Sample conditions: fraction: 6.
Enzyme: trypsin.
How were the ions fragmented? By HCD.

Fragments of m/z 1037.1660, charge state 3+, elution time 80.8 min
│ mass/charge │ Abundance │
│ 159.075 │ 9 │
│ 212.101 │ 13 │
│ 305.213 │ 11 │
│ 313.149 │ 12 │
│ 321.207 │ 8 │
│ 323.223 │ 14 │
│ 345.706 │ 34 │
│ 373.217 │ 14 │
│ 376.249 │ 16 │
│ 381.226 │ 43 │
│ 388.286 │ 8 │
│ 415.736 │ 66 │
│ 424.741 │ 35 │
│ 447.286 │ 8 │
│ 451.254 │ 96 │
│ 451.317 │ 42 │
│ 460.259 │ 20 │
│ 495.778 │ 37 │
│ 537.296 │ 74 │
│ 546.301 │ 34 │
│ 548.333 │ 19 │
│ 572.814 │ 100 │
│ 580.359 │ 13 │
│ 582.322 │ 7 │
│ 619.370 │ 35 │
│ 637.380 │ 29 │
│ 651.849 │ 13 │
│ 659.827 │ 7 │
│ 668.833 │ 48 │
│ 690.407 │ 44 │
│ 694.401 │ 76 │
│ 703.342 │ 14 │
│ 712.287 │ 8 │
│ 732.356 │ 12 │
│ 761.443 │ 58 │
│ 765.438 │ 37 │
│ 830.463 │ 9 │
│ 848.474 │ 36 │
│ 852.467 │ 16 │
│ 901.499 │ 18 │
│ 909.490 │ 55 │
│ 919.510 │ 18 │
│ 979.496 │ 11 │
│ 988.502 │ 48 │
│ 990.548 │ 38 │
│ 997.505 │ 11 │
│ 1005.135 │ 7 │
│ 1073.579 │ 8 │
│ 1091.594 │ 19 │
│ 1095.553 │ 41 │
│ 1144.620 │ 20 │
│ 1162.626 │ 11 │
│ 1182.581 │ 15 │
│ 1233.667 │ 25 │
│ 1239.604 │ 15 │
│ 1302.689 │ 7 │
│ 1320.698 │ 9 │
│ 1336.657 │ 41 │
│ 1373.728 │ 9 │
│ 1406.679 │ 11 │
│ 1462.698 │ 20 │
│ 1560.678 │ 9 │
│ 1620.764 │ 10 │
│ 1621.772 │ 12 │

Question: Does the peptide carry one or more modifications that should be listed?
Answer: Yes. Modification entry: a TMTpro tag on the N-terminus, phosphorylation on S18 and a TMTpro tag on K30.

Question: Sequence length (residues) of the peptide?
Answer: Its length is 30 residues.

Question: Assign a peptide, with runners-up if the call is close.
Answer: (tmtpro)-AATAAASAATAASAASGS(ph)PGSGEGSAGGEK(tmtpro) (0.90)

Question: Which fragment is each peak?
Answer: 159.075 (internal AS) | 305.213 (intact tag) | 376.249 (b1) | 447.286 (b2) | 451.317 (y1) | 548.333 (b3) | 580.359 (y2) | 619.370 (b4) | 637.380 (y3) | 659.827 (y12-H2O++) | 668.833 (y12++) | 690.407 (b5) | 694.401 (y4) | 703.342 (y13-H3PO4++) | 761.443 (b6) | 765.438 (y5) | 830.463 (b7-H2O) | 848.474 (b7) | 852.467 (y6) | 901.499 (b8-H2O) | 909.490 (y7) | 919.510 (b8) | 990.548 (b9) | 1073.579 (b10-H2O) | 1091.594 (b10) | 1095.553 (y9) | 1144.620 (b11-H2O) | 1162.626 (b11) | 1182.581 (y10) | 1233.667 (b12) | 1239.604 (y11) | 1302.689 (b13-H2O) | 1320.698 (b13) | 1336.657 (y12) | 1373.728 (b14-H2O) | 1462.698 (y14-H3PO4) | 1560.678 (y14) | 1620.764 (y16-H3PO4) | 1621.772 (y16-H3PO4 isotope)

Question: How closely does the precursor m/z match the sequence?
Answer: Calculated m/z 1037.1692 implies an error of -3.1 ppm.